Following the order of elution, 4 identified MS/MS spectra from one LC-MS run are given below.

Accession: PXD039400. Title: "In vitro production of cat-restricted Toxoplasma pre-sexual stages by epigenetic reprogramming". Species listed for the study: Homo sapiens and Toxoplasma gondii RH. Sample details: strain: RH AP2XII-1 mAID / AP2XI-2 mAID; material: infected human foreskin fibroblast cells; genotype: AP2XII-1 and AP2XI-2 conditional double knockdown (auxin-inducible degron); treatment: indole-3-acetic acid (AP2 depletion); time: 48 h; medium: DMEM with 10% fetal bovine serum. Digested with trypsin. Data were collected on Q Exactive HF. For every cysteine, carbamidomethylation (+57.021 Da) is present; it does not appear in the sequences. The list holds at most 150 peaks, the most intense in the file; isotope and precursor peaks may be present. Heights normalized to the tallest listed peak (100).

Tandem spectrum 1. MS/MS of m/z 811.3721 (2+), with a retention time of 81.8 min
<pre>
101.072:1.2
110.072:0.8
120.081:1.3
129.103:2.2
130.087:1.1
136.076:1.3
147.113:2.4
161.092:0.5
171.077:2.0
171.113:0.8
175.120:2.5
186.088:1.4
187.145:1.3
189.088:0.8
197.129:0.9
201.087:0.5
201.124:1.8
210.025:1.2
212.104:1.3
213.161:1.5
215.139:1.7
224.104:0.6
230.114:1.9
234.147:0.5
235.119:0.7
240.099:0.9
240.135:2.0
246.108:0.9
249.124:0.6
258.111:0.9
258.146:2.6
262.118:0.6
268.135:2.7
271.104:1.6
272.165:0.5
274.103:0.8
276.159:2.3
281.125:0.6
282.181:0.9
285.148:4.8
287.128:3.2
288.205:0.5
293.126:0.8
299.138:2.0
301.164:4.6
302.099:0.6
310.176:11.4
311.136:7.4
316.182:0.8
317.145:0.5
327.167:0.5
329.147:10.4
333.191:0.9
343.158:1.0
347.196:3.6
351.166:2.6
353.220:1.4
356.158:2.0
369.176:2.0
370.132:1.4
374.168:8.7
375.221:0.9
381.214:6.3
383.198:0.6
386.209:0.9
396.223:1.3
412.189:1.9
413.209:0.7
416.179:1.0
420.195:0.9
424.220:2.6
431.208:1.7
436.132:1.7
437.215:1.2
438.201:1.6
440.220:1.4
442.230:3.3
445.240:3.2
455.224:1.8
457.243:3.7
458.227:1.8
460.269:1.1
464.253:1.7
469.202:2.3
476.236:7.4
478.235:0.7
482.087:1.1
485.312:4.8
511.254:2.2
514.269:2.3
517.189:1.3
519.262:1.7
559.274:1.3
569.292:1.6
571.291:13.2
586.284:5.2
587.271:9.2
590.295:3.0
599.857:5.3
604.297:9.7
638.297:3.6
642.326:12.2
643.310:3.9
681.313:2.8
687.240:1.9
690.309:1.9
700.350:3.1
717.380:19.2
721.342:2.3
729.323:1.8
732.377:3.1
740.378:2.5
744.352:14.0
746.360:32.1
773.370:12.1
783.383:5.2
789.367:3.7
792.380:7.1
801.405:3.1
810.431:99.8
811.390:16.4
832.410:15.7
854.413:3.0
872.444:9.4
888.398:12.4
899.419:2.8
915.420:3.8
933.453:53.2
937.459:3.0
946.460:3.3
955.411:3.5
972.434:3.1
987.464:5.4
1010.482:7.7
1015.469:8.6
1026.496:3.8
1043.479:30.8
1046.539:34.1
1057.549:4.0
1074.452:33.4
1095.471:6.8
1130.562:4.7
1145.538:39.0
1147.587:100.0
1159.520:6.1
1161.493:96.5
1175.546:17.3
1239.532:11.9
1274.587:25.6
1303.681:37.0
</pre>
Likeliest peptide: SGTTISGEDMAGGFYK selected as M+1
ID confidence: secure
Explained peaks: y11 at 1161.493; y10 at 1074.452; y12 at 1274.587; y5 at 571.291; y8 at 888.398; y6 at 642.326; y7 at 773.370; y2 at 310.176; b4-H2O at 329.147; b7 at 604.297; b7-H2O at 586.284; y3 at 457.243; b5-H2O at 442.230; int(ISG) at 258.146; y1 at 147.113; y4 at 514.269; y1-H2O at 129.103; int(ISG-H2O) at 240.135; int(AGG) at 186.088; y3-NH3 at 440.220; imm(F) at 120.081; imm(Y) at 136.076; y1-NH3 at 130.087; b3 at 246.108; int(SGE) at 274.103; int(GGF) at 262.118; int(GED) at 302.099

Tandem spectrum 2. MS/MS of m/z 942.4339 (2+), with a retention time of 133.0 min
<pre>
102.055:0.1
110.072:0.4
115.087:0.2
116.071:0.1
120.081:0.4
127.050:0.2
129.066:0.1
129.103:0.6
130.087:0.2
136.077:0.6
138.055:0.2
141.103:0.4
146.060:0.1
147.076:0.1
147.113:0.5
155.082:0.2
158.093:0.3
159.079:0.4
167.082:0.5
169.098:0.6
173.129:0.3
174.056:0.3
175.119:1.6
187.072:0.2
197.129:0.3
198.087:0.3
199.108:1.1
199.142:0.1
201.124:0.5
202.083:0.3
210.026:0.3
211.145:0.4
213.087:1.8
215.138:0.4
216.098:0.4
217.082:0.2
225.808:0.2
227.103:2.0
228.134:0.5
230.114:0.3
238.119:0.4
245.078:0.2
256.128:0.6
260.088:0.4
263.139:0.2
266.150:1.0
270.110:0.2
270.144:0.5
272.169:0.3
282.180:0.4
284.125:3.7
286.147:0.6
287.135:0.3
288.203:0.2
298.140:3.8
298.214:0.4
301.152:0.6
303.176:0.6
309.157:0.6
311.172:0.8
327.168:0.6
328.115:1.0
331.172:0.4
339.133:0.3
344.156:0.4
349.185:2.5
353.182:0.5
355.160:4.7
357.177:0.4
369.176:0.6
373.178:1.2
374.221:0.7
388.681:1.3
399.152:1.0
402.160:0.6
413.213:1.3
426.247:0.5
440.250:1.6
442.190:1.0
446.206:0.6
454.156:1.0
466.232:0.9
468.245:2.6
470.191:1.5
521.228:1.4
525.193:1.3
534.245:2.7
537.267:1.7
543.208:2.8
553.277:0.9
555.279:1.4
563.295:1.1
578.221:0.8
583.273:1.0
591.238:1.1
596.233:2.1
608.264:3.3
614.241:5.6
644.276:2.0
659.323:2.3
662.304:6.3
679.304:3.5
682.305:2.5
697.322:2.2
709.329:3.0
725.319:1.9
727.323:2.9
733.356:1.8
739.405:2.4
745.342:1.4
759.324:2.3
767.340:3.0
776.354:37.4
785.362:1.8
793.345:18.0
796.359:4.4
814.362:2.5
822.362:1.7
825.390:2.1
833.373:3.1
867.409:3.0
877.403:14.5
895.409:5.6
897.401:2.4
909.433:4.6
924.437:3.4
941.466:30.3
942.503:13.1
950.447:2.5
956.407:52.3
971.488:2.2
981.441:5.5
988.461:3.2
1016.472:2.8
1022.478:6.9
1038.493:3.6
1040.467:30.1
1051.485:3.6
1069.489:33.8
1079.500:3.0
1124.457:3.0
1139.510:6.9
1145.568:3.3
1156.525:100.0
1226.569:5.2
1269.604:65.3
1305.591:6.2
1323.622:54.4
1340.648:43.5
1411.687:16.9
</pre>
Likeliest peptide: GSDPDAALSIYMQCAQR selected as M+1
ID confidence: secure
Explained peaks: y9 at 1156.525; y10 at 1269.604; y11-NH3 at 1323.622; y7 at 956.407; y11 at 1340.648; y8 at 1069.489; y6 at 793.345; y12 at 1411.687; y9-NH3 at 1139.510; y5 at 662.304; b7 at 614.241; int(PDAA) at 355.160; b10-H2O at 909.433; b9-H2O at 796.359; int(PDA) at 284.125; b8 at 727.323; b6 at 543.208; y4 at 534.245; int(PDAAL) at 468.245; b9 at 814.362; b7-H2O at 596.233; int(DP) at 213.087; y1 at 175.119; int(PDAALS) at 555.279; b6-H2O at 525.193; int(DPD) at 328.115; b5-H2O at 454.156; int(DPDA) at 399.152; y3 at 374.221; y2-NH3 at 286.147; y2 at 303.176; imm(Y) at 136.077; int(LS) at 201.124; b3 at 260.088; b4-H2O at 339.133; y1-NH3 at 158.093; int(LS-CO) at 173.129; b2-H2O at 127.050; int(DA) at 187.072

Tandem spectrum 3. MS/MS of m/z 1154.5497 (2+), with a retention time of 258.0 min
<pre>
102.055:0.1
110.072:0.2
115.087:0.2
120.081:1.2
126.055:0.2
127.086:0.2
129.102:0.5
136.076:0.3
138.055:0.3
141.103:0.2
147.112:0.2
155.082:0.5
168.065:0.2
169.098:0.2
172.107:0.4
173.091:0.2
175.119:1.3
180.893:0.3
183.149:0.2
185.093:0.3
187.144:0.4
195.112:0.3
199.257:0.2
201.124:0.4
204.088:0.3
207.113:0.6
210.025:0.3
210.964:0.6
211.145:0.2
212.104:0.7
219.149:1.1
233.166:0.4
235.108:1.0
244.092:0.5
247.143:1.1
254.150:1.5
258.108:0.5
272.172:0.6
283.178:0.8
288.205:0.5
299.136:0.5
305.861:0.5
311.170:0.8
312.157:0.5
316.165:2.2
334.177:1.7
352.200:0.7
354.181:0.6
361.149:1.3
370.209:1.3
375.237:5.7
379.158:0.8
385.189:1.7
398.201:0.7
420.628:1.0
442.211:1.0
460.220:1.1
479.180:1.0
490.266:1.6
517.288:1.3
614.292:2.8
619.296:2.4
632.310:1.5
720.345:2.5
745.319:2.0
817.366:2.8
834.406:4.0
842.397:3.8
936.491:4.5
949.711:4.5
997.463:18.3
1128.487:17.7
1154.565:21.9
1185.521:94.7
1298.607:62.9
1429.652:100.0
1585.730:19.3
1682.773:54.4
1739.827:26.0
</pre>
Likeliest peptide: VFSFSGPGVMLGMYNTEDSIR selected as M+1
ID confidence: secure
Explained peaks: y12 at 1429.652; y10 at 1185.521; y11 at 1298.607; y15 at 1682.773; y16 at 1739.827; y14 at 1585.730; y8 at 997.463; y9 at 1128.487; y3 at 375.237; y7 at 834.406; y7-NH3 at 817.366; y6 at 720.345; y5 at 619.296; b3-H2O at 316.165; int(PGVM) at 385.189; b3 at 334.177; y4 at 490.266; int(PGV) at 254.150; y1 at 175.119; imm(F) at 120.081; a2 at 219.149; b2 at 247.143; int(FS) at 235.108; int(GPGV) at 311.170; int(GPG) at 212.104; int(FS-CO) at 207.113; int(GP) at 155.082; int(SGPG) at 299.136; y2 at 288.205; int(SI) at 201.124; imm(Y) at 136.076; int(GP-CO) at 127.086; imm(E) at 102.055

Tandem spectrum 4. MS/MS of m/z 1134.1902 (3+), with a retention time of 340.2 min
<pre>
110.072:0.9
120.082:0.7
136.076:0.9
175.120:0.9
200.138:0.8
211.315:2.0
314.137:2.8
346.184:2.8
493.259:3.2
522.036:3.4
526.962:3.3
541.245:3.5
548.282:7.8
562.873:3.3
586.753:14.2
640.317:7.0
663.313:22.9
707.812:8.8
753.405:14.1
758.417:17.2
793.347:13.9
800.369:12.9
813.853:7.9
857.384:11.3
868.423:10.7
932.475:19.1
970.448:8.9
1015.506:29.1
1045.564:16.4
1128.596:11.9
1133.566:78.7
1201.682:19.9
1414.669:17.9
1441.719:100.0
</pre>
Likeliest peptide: RIYDDHGEEGLENGGAGADPTDIFDLFFGGGR selected as M+3
ID confidence: probable
Explained peaks: y13 at 1441.719; y9 at 1015.506; b5 at 663.313; b10++ at 586.753; y7 at 753.405; b14++ at 793.347; b6 at 800.369; y10 at 1128.596; b7 at 857.384; y8 at 868.423; b12++ at 707.812; b4 at 548.282; y6 at 640.317; y5 at 493.259; int(DPT) at 314.137; y4 at 346.184; imm(Y) at 136.076; imm(H) at 110.072; y1 at 175.120; imm(F) at 120.082